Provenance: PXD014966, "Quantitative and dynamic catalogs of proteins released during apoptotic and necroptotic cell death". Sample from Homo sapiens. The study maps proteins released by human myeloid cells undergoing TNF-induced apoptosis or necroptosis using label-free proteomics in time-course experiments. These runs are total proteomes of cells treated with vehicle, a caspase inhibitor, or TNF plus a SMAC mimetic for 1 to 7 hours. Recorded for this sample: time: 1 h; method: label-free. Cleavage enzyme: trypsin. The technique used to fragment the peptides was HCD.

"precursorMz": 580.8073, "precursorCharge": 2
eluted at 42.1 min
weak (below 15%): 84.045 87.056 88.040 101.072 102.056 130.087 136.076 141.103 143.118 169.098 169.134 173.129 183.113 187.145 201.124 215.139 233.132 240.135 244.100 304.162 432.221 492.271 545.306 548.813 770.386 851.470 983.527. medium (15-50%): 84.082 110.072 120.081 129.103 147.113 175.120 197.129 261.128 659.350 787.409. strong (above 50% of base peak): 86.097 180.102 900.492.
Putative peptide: IM(ox)LQNLQER
Confidence in the match: very strong, 99%
Modifications: oxidation on M2
Molecular formula: C48H85N15O16S
Calculated mass: 1159.6019 Da
Error: -1.6 ppm
Matched intensity: 58%
Bonds covered: 7 of 8
Explained peaks: y1 (175.120), y2 (304.162), y3 (432.221), y4 (545.306), y5 (659.350), y6 (787.409), y7 (900.492), b2 (261.128), y6-NH3 (770.386), y8-CH4SO (983.527), b2-CH4SO (197.129), a2 (233.132), prec-CH4SO^2 (548.813), imm. E-H2O (84.045), imm. L/I (86.097), imm. N (87.056), imm. Q (101.072), imm. E (102.056)